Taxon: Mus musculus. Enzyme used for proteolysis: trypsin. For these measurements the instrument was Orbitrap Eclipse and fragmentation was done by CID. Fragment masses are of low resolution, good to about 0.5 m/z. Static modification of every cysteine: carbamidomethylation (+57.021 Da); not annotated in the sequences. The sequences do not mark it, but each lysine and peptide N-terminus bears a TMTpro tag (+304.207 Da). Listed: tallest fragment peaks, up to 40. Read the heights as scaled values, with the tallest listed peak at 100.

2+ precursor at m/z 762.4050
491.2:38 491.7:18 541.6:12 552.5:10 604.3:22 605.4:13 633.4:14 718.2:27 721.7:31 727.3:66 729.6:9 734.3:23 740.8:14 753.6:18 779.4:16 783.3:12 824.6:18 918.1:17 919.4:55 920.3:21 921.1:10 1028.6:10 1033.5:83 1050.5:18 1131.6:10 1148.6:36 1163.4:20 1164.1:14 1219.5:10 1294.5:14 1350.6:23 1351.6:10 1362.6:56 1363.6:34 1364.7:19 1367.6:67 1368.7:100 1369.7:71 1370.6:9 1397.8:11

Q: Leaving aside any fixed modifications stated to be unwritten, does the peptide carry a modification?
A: No, nothing to report.

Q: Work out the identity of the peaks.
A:
y5 734.3
y7 1033.5
y8 1148.6
b2 491.2
b3 604.3
b5 919.4
b6 1050.5
b7 1163.4
parent-H2O++ 753.6

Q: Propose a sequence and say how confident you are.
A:
1. ADIWEMLWR 99%

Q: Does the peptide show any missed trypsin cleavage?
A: No, none.